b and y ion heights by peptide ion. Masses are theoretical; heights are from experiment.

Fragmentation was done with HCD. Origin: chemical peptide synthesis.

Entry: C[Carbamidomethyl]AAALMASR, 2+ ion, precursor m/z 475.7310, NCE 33
175.119, 561 "y1"
232.075, 382 "b2"
262.151, 540 "y2"
303.112, 490 "b3"
333.188, 112 "y3"
374.149, 64 "b4"
464.229, 307 "y4"
577.313, 427 "y5"
648.350, 639 "y6"
719.387, 999 "y7"
790.424, 225 "y8"

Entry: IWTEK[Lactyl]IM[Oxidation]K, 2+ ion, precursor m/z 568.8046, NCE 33
147.113, 345 "y1"
294.148, 397 "y2"
300.171, 286 "b2"
401.218, 41 "b3"
407.232, 194 "y3"
512.263, 39 "y7++"
607.348, 181 "y4"
730.377, 61 "b5"
736.391, 208 "y5"
837.439, 999 "y6"
1023.518, 267 "y7"

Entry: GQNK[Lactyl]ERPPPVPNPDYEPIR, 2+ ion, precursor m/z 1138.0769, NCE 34
175.119, 471 "y1"
186.087, 47 "b2"
385.256, 460 "y3"
500.246, 146 "b4"
514.298, 50 "y4"
677.362, 999 "y5"
697.359, 83 "y12++"
745.886, 125 "y13++"
785.390, 588 "b6"
823.936, 169 "y14++"
889.441, 83 "y7"
994.479, 71 "b17++"
1100.537, 176 "y9"
1175.617, 139 "b10"
1296.658, 62 "y11"
1386.712, 81 "b12"
1393.711, 83 "y12"
1490.764, 643 "y13"
1598.792, 714 "b14"
1890.898, 118 "b16"